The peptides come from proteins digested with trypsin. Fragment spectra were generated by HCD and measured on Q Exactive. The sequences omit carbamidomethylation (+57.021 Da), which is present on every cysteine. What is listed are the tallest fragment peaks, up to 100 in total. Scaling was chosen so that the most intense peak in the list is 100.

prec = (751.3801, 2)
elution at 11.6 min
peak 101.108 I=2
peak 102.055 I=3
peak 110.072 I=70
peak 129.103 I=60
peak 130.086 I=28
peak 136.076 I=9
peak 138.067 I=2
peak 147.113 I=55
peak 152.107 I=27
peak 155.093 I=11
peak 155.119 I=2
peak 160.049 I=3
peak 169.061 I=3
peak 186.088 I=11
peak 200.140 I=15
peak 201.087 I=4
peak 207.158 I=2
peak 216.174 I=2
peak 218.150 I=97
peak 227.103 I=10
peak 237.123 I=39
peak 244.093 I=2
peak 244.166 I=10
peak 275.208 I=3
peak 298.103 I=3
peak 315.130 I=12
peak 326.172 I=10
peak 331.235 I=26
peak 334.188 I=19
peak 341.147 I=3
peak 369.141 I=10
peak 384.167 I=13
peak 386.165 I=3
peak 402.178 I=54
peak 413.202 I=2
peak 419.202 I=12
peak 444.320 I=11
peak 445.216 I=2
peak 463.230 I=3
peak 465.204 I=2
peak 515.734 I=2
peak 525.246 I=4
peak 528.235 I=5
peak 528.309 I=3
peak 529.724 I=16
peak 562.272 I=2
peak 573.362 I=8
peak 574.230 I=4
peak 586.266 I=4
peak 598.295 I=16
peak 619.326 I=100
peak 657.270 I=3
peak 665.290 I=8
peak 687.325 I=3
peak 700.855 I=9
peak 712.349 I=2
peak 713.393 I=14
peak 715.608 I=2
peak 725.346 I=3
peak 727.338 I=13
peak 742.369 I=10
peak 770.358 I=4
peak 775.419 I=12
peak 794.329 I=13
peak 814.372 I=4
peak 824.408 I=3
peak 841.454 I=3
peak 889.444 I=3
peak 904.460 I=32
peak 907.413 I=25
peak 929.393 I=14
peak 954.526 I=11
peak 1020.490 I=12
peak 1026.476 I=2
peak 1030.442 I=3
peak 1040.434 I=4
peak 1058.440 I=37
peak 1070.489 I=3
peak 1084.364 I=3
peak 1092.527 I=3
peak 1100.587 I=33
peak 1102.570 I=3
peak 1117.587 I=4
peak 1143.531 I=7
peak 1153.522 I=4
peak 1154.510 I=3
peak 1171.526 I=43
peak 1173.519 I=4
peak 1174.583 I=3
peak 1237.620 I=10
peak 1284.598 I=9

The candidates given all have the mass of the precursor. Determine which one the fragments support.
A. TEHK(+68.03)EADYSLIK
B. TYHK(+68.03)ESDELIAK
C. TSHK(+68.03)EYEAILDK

Pick B, TYHK(+68.03)ESDELIAK. Ion matches (b and y): 2 for A, 21 for B and 3 for C.

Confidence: 99%
Fragment matches: immonium K = 101.108 | immonium E = 102.055 | immonium H = 110.072 | y1-H2O = 129.103 | y1-NH3 = 130.086 | immonium Y = 136.076 | y1 = 147.113 | y2-H2O = 200.140 | y2 = 218.150 | a2 = 237.123 | K(+68.03)E internal = 326.172 | y3 = 331.235 | HK(+68.03) internal = 334.188 | b3-H2O = 384.167 | b3 = 402.178 | K(+68.03)ES internal = 413.202 | y4 = 444.320 | HK(+68.03)E-H2O internal = 445.216 | HK(+68.03)E internal = 463.230 | b7 2+ = 465.204 | b8 2+ = 529.724 | y5 = 573.362 | b9 2+ = 586.266 | b4 = 598.295 | y10 2+ = 619.326 | y11 2+ = 700.855 | b5 = 727.338 | parent-H2O 2+ = 742.369 | y7 = 775.419 | b6 = 814.372 | y8 = 904.460 | b7 = 929.393 | a8 = 1030.442 | b8-H2O = 1040.434 | b8 = 1058.440 | y9 = 1100.587 | a9 = 1143.531 | b9-H2O = 1153.522 | b9-NH3 = 1154.510 | b9 = 1171.526 | b10 = 1284.598